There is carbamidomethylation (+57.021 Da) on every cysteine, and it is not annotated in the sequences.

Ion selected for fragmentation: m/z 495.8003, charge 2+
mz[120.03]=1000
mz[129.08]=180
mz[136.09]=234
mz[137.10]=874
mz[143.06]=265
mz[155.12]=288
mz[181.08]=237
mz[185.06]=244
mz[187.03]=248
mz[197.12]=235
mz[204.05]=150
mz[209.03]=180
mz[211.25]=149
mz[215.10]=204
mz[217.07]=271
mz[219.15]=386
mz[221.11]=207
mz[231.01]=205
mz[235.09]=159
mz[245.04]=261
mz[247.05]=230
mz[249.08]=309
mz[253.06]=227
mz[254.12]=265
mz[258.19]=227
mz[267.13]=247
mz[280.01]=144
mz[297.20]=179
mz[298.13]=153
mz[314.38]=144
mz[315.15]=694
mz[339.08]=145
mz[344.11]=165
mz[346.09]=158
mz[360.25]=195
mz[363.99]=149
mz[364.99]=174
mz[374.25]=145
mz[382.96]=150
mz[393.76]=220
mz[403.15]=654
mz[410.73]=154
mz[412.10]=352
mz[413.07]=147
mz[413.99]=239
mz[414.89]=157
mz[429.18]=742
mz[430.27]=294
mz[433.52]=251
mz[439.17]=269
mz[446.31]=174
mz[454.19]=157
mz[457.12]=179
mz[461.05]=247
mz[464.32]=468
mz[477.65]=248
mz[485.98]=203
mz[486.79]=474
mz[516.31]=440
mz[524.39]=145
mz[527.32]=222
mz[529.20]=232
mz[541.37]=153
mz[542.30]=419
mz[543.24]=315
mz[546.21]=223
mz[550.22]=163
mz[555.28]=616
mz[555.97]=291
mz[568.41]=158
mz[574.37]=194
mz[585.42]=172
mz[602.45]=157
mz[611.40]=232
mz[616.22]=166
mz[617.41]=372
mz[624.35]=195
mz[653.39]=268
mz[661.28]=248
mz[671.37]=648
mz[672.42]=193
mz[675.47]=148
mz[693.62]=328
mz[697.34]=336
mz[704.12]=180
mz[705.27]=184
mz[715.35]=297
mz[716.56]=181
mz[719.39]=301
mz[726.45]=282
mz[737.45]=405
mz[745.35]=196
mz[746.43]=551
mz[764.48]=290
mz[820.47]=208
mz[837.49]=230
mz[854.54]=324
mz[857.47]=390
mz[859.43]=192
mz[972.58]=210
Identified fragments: {"imm F": 120.03, "y_1-H2O": 137.10, "y_1": 155.12, "y_2": 254.12, "y_4": 464.32, "prec-H2O++": 486.79, "b_4": 527.32, "y_5": 611.40, "b_5": 624.35, "b_6-H2O": 719.39, "y_6": 726.45, "b_6": 737.45, "y_7": 854.54}
Likeliest peptide: K(+8.01)QDFPLVK(+8.01), probability 90%
PTMs: a heavy SILAC label on K1 and a heavy SILAC label on K8
Monoisotopic mass: 989.5881 Da
Mass error: -2.0 ppm
Bond coverage: 7 of 7
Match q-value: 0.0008
From protein: V-type proton ATPase subunit E 1 (ATP6V1E1, P36543)
Organism: Homo sapiens
Order not shown by the fragments: none

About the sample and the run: The origin of the sample is Homo sapiens. The peptides result from digestion with trypsin. Acquired on Orbitrap Ascend with HCD. Fragments were measured at unit resolution, so match them within 0.5 m/z.